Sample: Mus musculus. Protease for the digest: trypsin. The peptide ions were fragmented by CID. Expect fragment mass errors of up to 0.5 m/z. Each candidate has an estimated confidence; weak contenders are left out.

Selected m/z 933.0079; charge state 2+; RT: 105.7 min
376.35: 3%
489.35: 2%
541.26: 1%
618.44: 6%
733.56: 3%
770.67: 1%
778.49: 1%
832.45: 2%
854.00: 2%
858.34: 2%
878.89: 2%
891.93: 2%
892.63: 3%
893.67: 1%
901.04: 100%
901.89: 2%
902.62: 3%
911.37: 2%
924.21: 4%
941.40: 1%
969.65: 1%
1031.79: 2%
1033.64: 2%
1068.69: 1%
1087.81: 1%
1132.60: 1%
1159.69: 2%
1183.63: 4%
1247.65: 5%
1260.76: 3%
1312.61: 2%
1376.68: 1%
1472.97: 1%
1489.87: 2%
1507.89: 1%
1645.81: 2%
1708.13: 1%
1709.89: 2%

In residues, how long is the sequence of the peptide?
12 residues in total.

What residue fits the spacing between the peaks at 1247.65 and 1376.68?
The residue mass of glutamate (E) is 129.04, which matches the gap of 129.03.

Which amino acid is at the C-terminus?
Residue: lysine (K).

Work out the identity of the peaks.
y(1) +K[+229.1629] 376.35 | y(3) +EL 618.44 | y(4) +D 733.56 | y(9) 1260.76 | b(8) 1132.60 | b(9) +D 1247.65 | b(10) +E 1376.68 | precursor-18(2+) 924.21

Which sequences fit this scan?
[+229.1629]-VM[+15.9949]ETQAQVDELK[+229.1629]
Probability: 99%
Other contenders: nothing close

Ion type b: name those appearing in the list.
b8, b9 and b10.